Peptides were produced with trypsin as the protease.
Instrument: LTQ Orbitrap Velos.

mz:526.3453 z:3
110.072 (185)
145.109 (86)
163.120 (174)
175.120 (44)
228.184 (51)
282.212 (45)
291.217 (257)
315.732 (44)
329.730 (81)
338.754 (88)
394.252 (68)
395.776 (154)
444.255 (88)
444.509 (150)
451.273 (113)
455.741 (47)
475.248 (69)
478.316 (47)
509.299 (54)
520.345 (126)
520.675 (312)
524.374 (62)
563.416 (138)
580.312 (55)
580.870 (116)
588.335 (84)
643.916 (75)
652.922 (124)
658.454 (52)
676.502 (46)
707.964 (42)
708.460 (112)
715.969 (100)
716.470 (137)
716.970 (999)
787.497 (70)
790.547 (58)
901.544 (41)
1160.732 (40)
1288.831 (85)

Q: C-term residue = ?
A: Lysine [K].

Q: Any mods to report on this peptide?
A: Yes. To report: an iTRAQ 4-plex tag on the N-terminus, an iTRAQ 4-plex tag on K1, an iTRAQ 4-plex tag on K7 and an iTRAQ 4-plex tag on K8.

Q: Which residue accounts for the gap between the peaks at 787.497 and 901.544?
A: That is a gap of 114.047, so it matches asparagine (N) (residue mass 114.043).

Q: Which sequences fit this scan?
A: [iTRAQ4plex]-K[iTRAQ4plex]LQENLK[iTRAQ4plex]K[iTRAQ4plex], 99%

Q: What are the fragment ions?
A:
m/z 145.109: intact tag
m/z 282.212: y2^2+
m/z 291.217: y1
m/z 329.730: b3^2+
m/z 338.754: y3^2+
m/z 394.252: b4^2+
m/z 395.776: y4^2+
m/z 451.273: b5^2+
m/z 520.345: p-H2O^3+
m/z 520.675: p-NH3^3+
m/z 563.416: y2
m/z 580.870: y7^2+
m/z 643.916: b7^2+
m/z 658.454: b3
m/z 676.502: y3
m/z 787.497: b4
m/z 790.547: y4
m/z 901.544: b5
m/z 1160.732: y7